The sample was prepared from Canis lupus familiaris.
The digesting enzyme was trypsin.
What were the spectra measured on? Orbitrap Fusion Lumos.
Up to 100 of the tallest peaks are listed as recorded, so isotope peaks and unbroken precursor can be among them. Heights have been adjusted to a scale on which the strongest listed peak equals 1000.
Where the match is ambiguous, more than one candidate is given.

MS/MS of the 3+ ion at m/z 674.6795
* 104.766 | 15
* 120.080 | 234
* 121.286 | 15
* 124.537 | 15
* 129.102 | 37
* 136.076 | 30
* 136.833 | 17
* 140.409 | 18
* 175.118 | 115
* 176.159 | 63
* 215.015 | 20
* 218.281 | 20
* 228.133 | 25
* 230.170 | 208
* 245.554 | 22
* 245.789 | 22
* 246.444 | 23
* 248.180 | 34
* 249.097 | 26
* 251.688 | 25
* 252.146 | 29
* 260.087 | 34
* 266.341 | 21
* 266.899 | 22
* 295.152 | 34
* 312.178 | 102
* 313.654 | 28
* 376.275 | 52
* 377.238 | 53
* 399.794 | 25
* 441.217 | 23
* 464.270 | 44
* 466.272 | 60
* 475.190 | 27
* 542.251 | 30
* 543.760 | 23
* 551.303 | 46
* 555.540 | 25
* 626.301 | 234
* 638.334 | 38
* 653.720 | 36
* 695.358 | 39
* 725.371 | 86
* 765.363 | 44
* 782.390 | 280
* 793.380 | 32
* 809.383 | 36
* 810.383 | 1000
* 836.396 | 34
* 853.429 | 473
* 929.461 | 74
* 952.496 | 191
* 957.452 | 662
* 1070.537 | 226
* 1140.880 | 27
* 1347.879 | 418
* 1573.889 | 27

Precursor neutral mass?
Applying (m/z − 1.00728) × 3 yields 2021.017 Da.

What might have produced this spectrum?
  (tmt)-FSSSGDFLVAGVGQEHR (99%)

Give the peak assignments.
[(120.080, "F immonium"), (175.118, "y1"), (228.133, "int. VAG"), (230.170, "whole tag"), (260.087, "int. SGD"), (295.152, "y2-NH3"), (312.178, "y2"), (313.654, "y5^2+"), (377.238, "b1"), (441.217, "y3"), (464.270, "b2"), (551.303, "b3"), (626.301, "y5"), (638.334, "b4"), (695.358, "b5"), (725.371, "y6"), (765.363, "y7-NH3"), (782.390, "y7"), (810.383, "b6"), (836.396, "y8-NH3"), (853.429, "y8"), (929.461, "a7"), (952.496, "y9"), (957.452, "b7"), (1070.537, "b8")]